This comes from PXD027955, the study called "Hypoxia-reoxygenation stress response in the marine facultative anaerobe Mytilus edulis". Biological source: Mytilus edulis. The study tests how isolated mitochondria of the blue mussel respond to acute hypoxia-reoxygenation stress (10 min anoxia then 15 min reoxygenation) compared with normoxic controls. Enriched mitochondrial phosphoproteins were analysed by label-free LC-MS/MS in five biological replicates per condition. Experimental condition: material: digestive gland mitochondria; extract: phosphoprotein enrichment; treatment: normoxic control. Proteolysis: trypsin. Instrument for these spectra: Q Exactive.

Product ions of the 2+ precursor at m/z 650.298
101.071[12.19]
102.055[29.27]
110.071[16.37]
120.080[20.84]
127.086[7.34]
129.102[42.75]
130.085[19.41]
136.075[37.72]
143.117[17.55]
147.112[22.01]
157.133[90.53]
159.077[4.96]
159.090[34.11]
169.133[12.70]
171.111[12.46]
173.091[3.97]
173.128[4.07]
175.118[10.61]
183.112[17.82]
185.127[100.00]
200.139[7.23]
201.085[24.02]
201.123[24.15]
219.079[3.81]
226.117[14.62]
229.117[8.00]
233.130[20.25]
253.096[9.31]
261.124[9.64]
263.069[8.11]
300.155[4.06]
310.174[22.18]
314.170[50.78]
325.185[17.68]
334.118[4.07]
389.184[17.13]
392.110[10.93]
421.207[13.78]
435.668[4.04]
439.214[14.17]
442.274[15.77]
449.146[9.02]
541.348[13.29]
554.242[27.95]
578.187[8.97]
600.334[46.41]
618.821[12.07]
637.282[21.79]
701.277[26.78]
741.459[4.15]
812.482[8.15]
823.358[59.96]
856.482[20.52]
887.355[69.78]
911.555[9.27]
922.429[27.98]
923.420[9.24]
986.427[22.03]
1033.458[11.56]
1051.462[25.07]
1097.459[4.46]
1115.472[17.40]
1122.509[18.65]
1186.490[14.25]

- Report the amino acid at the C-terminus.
  Lysine (K).

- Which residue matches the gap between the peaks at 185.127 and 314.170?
  The two peaks differ by 129.043; this matches glutamate (E), residue mass 129.043.

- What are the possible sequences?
  LAEVWM[Oxidation]DEYK
Conf.: very high, 99%

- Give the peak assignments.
  102.055 immonium E; 129.102 y1-H2O; 130.085 y1-NH3; 136.075 immonium Y; 147.112 y1; 157.133 a2; 159.090 immonium W; 173.091 int AE-CO; 185.127 b2; 201.085 int AE; 201.123 int EV-CO; 229.117 int EV; 263.069 int M[Oxidation]D; 300.155 int AEV; 310.174 y2; 314.170 b3; 334.118 int WM[Oxidation]; 392.110 int M[Oxidation]DE; 421.207 y3-H2O; 435.668 y6-NH3²⁺; 439.214 y3; 449.146 int WM[Oxidation]D; 554.242 y4; 578.187 int WM[Oxidation]DE; 637.282 y5-CH4SO; 701.277 y5; 823.358 y6-CH4SO; 887.355 y6; 922.429 y7-CH4SO; 986.427 y7; 1051.462 y8-CH4SO; 1097.459 y8-H2O; 1115.472 y8; 1122.509 y9-CH4SO

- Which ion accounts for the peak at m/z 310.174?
  The annotation at m/z 310.174 is y2, which stands for the last 2 residues (YK), charge 1+.

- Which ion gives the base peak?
  Ion: b2. m/z: 185.127. Corresponds to the first 2 residues (LA), charge 1+.